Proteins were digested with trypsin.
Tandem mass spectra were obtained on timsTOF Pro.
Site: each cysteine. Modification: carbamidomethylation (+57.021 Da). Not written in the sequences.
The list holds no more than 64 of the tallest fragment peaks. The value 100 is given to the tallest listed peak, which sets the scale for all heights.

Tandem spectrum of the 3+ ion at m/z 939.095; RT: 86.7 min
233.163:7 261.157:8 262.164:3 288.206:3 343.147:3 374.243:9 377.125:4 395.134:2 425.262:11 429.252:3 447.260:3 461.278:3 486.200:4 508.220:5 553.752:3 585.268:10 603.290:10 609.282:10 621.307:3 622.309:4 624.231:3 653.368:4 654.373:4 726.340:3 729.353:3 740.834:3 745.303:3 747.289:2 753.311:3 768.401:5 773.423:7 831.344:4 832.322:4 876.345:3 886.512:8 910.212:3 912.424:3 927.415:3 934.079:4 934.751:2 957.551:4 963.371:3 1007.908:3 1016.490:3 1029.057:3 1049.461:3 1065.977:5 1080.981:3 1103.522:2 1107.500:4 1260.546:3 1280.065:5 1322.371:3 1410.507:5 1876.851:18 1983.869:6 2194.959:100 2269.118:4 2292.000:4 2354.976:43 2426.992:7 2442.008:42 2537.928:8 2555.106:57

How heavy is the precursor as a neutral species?
Result 2814.263 Da; calc: (m/z − 1.00728) × 3.

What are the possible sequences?
FLLSCPDCLVMDFNSTM(ox)DEVHIR
Confidence in the match: very high, 99%
Runners-up: nothing close

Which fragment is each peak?
2194.96 (y18); 2555.11 (y21); 2354.98 (y19); 2442.01 (y20); 425.26 (y3); 609.28 (y10^2); 603.29 (b5-18); 585.27 (int. PDCLV); 374.24 (b3); 261.16 (b2); 233.16 (a2); 1983.87 (b17-64); 768.40 (y6); 486.20 (int. PDCL); 653.37 (y5); 621.31 (b5); 1016.49 (y8); 461.28 (b4); 288.21 (y2); 1049.46 (y17^2); 1103.52 (y9)

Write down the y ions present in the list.
y2, y3, y5, y6, y8, y9, y10, y17, y18, y19, y20 and y21.